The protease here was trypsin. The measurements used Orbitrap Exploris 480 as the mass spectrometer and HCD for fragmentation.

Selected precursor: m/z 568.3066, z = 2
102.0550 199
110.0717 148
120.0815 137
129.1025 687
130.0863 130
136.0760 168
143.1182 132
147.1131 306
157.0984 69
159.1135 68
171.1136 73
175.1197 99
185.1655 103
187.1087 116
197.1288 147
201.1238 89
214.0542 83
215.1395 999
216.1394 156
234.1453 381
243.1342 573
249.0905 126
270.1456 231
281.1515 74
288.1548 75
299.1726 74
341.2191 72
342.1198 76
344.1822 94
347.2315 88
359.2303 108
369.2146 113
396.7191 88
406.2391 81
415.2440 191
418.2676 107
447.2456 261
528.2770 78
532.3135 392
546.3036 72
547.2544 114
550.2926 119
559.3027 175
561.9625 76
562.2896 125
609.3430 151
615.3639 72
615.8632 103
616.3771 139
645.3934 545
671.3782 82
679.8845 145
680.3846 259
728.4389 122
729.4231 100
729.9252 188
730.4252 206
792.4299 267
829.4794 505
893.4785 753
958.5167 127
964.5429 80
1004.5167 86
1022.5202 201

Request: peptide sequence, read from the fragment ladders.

The precursor appears at m/z 568.3066 with charge 2+; its neutral mass is 1134.599 Da.

y ions, from the C-terminus, starting at water plus a proton (19.018):
y1 147.1131: +128.0953 = K
y2 234.1453: +87.0322 = S
y3 347.2315: +113.0862 = L/I
y4 418.2676: +71.0361 = A
y5 532.3135: +114.0459 = N
y6 645.3934: +113.0799 = L/I
y7 792.4299: +147.0365 = M(+15.99)
y8 893.4785: +101.0486 = T
y9 1022.5202: +129.0417 = E
End of the y ladder to MH+: 113.09 = L/I

From a start of one proton (1.007), the b ions read from the N-terminal end:
b2 243.1342: +242.1269 = a gap that fits E + L/I, or K + N (order open)
b3 344.1822: +101.0480 = T

Calculated mass 1134.595 Da; matched peptide LETM[+15.9949]INAISK. The masses do not tell L from I, so that choice is not read from the ladders.

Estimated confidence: 99%
Fragment annotation:
a2 215.14
y8 893.48
y1-H2O 129.10
b2 243.13
y6 645.39
y8-CH4SO 829.48
y5 532.31
y2 234.15
y1 147.11
y7 792.43
y8++ 447.25
y9 1022.52
E immonium 102.06
y8-CH4SO++ 415.24
precursor-H2O++ 559.30
y1-NH3 130.09
y9-CH4SO 958.52
internal-TM[+15.9949] 249.09
y4 418.27
b3 344.18
internal-IS 201.12
y3 347.23
y7++ 396.72
y9-H2O 1004.52
internal-INA 299.17